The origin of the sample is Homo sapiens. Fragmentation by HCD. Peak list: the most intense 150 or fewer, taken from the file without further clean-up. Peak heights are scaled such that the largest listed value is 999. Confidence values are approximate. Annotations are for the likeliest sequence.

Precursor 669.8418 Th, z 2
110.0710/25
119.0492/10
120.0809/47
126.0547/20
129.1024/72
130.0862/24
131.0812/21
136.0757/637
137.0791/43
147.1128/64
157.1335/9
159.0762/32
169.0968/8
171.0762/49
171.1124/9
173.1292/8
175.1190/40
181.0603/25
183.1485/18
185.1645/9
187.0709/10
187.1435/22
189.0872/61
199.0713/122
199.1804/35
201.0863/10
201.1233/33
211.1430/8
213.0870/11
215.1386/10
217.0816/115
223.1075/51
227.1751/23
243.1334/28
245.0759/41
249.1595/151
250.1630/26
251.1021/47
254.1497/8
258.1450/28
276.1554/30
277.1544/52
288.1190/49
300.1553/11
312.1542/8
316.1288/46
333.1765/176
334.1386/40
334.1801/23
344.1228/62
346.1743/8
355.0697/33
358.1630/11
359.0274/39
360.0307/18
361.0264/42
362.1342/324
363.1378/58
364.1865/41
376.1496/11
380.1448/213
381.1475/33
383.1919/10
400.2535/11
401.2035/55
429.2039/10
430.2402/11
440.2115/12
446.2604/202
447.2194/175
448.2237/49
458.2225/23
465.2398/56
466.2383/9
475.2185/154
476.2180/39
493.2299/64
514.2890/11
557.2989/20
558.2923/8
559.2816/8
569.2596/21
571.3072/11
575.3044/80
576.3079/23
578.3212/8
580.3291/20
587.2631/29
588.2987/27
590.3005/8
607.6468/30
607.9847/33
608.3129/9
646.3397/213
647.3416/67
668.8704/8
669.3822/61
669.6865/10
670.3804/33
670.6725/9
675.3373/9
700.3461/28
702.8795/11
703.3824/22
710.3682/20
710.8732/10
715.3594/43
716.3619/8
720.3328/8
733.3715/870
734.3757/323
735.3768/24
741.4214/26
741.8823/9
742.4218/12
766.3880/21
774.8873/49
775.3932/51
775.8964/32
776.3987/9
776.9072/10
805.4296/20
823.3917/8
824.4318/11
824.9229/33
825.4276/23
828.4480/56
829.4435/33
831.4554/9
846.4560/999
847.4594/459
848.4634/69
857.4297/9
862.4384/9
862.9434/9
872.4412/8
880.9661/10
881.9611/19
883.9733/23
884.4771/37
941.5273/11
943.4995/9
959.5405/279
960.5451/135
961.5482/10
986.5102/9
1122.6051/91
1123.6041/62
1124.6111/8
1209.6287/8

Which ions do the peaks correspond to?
{"147.1128": "y1 +K", "276.1554": "y2 +E", "333.1765": "y3 +G", "446.2604": "y4 +L", "575.3044": "y5 +E", "646.3397": "y6 +A", "733.3715": "y7 +S", "846.4560": "y8 +L", "959.5405": "y9 +I", "1122.6051": "y10 +Y", "1209.6287": "y11 +S", "217.0816": "b2 +ES", "380.1448": "b3 +Y", "493.2299": "b4 +I", "129.1024": "y1-H2O", "130.0862": "y1-NH3", "258.1450": "y2-H2O", "715.3594": "y7-H2O", "828.4480": "y8-H2O", "941.5273": "y9-H2O", "199.0713": "b2-H2O", "362.1342": "b3-H2O", "475.2185": "b4-H2O", "588.2987": "b5-H2O", "675.3373": "b6-H2O", "189.0872": "a2", "131.0812": "internal-SA-CO", "159.0762": "internal-SA", "171.1124": "internal-LG", "173.1292": "internal-LS-CO", "187.0709": "internal-GE", "199.1804": "internal-IL-CO", "201.0863": "internal-AE", "201.1233": "internal-LS", "215.1386": "internal-EL-CO", "223.1075": "internal-SY-CO", "227.1751": "internal-IL", "243.1334": "internal-EL", "249.1595": "internal-YI-CO", "251.1021": "internal-SY", "277.1544": "internal-YI", "288.1190": "internal-SAE", "300.1553": "internal-ELG", "346.1743": "internal-SYI-H2O", "364.1865": "internal-SYI", "401.2035": "internal-LSAE", "136.0757": "imm. Y", "137.0791": "imm. Y 13C", "250.1630": "internal-YI-CO 13C", "334.1801": "y3 13C", "363.1378": "b3-H2O 13C", "381.1475": "b3 13C", "476.2180": "b4-H2O 13C", "576.3079": "y5 13C", "647.3416": "y6 13C", "716.3619": "y7-H2O 13C", "734.3757": "y7 13C", "735.3768": "y7 13C2", "847.4594": "y8 13C", "848.4634": "y8 13C2", "960.5451": "y9 13C", "961.5482": "y9 13C2", "1123.6041": "y10 13C", "1124.6111": "y10 13C2"}

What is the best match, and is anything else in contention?
ESYILSAELGEK
Reliability: near certain, 99%

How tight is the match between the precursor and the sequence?
The m/z should be 669.8430 in theory, so the error is -1.8 ppm.

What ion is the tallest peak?
At m/z 846.4560 the ion is y8, which denotes the last 8 residues (LSAELGEK), charge 1+.